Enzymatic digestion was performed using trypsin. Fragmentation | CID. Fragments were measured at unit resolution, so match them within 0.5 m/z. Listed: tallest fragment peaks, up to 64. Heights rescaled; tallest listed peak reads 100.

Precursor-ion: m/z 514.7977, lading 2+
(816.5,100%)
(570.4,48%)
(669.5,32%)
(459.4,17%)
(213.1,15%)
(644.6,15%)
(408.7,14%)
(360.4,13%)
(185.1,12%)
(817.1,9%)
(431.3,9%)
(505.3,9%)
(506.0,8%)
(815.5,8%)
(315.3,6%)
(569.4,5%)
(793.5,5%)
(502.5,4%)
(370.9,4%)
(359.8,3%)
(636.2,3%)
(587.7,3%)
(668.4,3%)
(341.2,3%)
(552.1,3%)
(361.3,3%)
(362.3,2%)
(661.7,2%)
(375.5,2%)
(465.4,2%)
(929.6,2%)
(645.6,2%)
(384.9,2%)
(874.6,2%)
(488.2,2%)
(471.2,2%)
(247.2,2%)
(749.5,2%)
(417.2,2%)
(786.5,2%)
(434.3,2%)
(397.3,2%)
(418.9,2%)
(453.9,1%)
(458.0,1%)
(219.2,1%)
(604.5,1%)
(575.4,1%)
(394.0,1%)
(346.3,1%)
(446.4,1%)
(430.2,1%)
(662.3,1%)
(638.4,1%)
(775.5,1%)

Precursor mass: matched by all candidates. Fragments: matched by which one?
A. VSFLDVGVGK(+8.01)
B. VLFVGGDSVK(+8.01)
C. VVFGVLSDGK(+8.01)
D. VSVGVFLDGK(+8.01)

B
Ion types: b and y; matched: 5 for A, 12 for B, 6 for C and 5 for D.

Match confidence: secure, 99%
Explained peaks:
816.5: y8
570.4: y6
669.5: y7
459.4: b4
213.1: b2
408.7: y8(2+)
360.4: b3
185.1: a2
431.3: a4
506.0: p-H2O(2+)
341.2: y3
361.3: b3 M+1
465.4: y9(2+)
929.6: y9
775.5: b8